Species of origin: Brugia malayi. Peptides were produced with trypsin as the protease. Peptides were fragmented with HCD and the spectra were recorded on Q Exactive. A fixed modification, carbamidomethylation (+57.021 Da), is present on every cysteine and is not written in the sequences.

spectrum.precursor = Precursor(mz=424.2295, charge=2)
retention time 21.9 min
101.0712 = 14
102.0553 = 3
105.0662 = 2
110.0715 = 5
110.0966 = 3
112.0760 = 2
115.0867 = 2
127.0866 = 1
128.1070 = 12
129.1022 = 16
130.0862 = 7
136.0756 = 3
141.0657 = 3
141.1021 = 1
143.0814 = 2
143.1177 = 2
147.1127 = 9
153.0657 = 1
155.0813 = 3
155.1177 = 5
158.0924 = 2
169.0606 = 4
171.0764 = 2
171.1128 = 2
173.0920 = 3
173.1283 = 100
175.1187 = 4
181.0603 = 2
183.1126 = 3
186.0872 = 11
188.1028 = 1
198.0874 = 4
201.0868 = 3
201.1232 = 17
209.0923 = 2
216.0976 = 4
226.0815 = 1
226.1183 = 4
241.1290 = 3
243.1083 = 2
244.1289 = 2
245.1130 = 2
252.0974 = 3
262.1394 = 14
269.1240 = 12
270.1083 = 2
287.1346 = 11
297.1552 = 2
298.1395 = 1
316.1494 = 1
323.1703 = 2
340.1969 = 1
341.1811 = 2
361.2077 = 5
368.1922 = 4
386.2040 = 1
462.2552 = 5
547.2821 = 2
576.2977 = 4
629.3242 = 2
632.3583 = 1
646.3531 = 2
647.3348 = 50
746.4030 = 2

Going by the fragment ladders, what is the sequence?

Since the precursor at m/z 424.2295 has charge 2+, its neutral mass is 846.444 Da.

From the C-terminus, the y series, with water plus one proton (19.018) as its origin:
y1 147.1127: +128.0949 = K
y2 262.1394: +115.0267 = D
y3 361.2077: +99.0683 = V
y4 462.2552: +101.0475 = T
y5 576.2977: +114.0425 = N
y6 647.3348: +71.0371 = A
y7 746.4030: +99.0682 = V
From the last y ion to the whole peptide (MH+): 101.05 = T

b series, N-terminal residue first, counted from a proton (1.007):
b2 201.1232: +200.1159 = perhaps L/I + S, or T + V (order unknown)
b4 386.2040: +185.0808 = perhaps A + N, or G + Q (order unknown)

Matched to TVANTVDK, 846.445 Da calc.

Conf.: 99%
Assignments:
129.1022 y1-H2O
130.0862 y1-NH3
143.1177 internal VA-CO
147.1127 y1
158.0924 internal AN-CO
171.1128 internal VA
173.1283 a2
183.1126 b2-H2O
186.0872 internal AN
188.1028 internal NT-CO
198.0874 internal NT-H2O
201.1232 b2
216.0976 internal NT
244.1289 y2-H2O
245.1130 y2-NH3
262.1394 y2
269.1240 internal ANT-H2O
287.1346 internal ANT
298.1395 internal TVD-H2O
316.1494 internal TVD
361.2077 y3
368.1922 b4-H2O
386.2040 b4
462.2552 y4
576.2977 y5
629.3242 y6-H2O
647.3348 y6
746.4030 y7